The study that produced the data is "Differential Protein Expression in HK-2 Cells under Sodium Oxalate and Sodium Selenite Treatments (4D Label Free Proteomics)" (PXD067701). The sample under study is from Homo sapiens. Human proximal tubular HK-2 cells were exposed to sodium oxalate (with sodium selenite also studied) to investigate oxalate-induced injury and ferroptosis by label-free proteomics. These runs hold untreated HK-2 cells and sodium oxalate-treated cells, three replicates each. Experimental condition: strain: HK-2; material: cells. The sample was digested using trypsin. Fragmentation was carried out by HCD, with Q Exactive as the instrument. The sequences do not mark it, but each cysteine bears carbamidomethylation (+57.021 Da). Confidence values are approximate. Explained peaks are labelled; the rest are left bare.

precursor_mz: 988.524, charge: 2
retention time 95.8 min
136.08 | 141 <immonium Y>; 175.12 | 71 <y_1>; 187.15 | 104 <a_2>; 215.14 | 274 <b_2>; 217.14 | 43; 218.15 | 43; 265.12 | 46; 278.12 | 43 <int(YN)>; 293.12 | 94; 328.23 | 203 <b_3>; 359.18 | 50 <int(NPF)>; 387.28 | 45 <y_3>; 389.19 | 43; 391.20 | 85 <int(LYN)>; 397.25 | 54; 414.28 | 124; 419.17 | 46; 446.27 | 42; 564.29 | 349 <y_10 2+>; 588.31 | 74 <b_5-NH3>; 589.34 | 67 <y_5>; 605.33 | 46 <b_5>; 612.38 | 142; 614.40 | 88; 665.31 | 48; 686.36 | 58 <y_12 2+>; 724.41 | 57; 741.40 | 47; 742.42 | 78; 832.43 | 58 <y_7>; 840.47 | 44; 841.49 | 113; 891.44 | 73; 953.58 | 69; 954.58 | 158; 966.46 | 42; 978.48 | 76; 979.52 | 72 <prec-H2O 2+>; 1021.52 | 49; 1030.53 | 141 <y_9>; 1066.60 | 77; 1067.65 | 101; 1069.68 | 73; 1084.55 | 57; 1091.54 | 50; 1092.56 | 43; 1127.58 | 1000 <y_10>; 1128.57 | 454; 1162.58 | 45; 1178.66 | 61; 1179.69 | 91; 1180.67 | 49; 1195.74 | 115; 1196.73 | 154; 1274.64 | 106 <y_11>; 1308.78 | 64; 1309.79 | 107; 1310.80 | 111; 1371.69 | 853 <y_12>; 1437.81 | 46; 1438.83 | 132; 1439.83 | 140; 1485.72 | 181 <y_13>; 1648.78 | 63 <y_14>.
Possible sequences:
- TLLYNPFPPTNESDVIR 99%
Molecular formula: C90H138N22O28; Monoisotopic mass: 1975.0051 Da; From protein: U3 small nucleolar RNA-associated protein 4 homolog (UTP4, Q969X6); Position in protein: 618-634; Precursor neutral mass: 1975.033 Da